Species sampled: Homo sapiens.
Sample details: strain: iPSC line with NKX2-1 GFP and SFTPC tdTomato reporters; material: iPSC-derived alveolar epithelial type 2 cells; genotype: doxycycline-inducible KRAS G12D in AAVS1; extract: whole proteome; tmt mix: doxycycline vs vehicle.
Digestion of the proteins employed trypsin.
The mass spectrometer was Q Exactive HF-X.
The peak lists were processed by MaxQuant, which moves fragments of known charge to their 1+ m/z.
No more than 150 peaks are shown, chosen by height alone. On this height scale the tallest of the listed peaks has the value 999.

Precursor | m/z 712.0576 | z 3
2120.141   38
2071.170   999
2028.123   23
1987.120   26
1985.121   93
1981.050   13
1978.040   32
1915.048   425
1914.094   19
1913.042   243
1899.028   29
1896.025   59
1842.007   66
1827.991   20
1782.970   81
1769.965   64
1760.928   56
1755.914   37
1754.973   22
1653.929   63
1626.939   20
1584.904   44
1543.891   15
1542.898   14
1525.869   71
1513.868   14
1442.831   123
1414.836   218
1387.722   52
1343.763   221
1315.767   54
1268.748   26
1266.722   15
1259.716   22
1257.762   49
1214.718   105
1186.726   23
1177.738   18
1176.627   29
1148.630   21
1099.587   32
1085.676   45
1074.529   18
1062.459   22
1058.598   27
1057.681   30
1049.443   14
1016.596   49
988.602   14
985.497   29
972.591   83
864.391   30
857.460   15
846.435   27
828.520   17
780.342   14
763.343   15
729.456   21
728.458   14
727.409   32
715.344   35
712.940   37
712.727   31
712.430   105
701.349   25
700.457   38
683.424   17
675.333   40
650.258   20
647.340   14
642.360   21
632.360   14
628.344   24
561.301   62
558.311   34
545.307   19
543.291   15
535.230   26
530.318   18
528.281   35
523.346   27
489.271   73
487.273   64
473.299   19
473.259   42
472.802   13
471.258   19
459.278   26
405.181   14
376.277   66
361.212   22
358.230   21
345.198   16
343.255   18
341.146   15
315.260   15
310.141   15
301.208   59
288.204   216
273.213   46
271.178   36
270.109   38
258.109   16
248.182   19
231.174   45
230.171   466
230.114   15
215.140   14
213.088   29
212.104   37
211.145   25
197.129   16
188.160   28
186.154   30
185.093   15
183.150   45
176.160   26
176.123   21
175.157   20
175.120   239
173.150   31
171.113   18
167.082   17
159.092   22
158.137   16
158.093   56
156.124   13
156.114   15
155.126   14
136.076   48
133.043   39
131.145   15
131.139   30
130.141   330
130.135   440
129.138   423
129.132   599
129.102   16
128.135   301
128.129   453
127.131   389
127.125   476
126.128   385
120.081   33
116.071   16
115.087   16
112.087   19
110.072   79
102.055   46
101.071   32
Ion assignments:
175.120	y1+ +R
288.204	y2+ +L
545.307	y4+ +QE
301.208	b1+ +(tmt)-A
358.230	b2+ +G
487.273	b3+ +E
558.311	b4+ +A
972.591	b6+ +GK(tmt)
1085.676	b7+ +L
1214.718	b8+ +E
1343.763	b9+ +E
1442.831	b10+ +V
158.093	y1-NH3+
271.178	y2-NH3+
528.281	y4-NH3+
628.344	y5-CH4SO+
727.409	y6-CH4SO+
985.497	y8-CH4SO+
1769.965	y14-CH4SO+
1525.869	b11-CH4SO+
1653.929	b12-CH4SO+
1782.970	b13-CH4SO+
273.213	a1+
459.278	a3+
530.318	a4+
1057.681	a7+
1186.726	a8+
1315.767	a9+
1414.836	a10+
258.109	int GEA
101.071	immonium Q
102.055	immonium E
112.087	immonium R-NH3
230.171	tag ion
126.128	reporter
127.125	reporter
127.131	reporter
128.129	reporter
128.135	reporter
129.132	reporter
129.138	reporter
130.135	reporter
130.141	reporter
131.139	reporter
131.145	reporter
176.123	y1+ M+1
231.174	tag ion M+1
Putative peptide: (tmt)-AGEAGK(tmt)LEEVM(ox)QELR
Match probability: 99%
Mods: a TMT 6/10/11-plex tag on the N-terminus, a TMT 6/10/11-plex tag on K6 and oxidation on M11
Error: +0.2 ppm
Share of listed intensity explained: 60%
Backbone bonds with an ion: 12 of 14
Protein match: Coronin-1B (CORO1B, Q9BR76)
Location: 447-461
Protein's organism: Homo sapiens